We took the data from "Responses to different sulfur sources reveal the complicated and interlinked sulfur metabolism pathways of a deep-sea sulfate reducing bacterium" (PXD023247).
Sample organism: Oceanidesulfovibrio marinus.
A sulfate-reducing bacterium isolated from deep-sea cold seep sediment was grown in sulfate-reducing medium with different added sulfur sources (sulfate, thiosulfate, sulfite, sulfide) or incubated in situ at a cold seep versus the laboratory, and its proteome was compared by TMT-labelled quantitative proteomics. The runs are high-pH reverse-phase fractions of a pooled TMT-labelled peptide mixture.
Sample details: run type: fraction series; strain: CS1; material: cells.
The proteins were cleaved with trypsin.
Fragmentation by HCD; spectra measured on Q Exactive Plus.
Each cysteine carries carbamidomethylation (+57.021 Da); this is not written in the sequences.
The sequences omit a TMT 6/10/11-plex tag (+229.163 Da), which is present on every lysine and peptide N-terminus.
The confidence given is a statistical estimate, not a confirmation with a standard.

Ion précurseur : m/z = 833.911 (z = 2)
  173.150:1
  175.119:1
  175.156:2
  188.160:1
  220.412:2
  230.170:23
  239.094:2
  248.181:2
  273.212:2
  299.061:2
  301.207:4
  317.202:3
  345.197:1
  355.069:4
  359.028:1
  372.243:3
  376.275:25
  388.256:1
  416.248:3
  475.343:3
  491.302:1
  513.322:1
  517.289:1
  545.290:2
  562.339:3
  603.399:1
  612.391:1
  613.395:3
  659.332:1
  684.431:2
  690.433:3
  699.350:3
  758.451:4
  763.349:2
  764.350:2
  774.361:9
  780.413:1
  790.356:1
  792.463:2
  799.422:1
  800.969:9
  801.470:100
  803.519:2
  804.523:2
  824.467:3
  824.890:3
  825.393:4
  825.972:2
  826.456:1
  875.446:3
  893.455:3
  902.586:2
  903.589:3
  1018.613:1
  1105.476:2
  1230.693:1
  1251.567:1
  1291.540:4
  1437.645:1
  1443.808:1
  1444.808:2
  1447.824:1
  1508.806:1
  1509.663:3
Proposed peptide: WENDW[+15.9949]EADK 75%
Measured neutral mass: 1665.807 Da
Annotated peaks:
230.17	tag ion
376.28	y_1
388.26	a_1
416.25	b_1
491.30	y_2
545.29	b_2
562.34	y_3
659.33	b_3
774.36	b_4
825.39	p-17^2
875.45	y_5-18
893.46	y_5
1105.48	b_6
1251.57	y_8
1291.54	b_8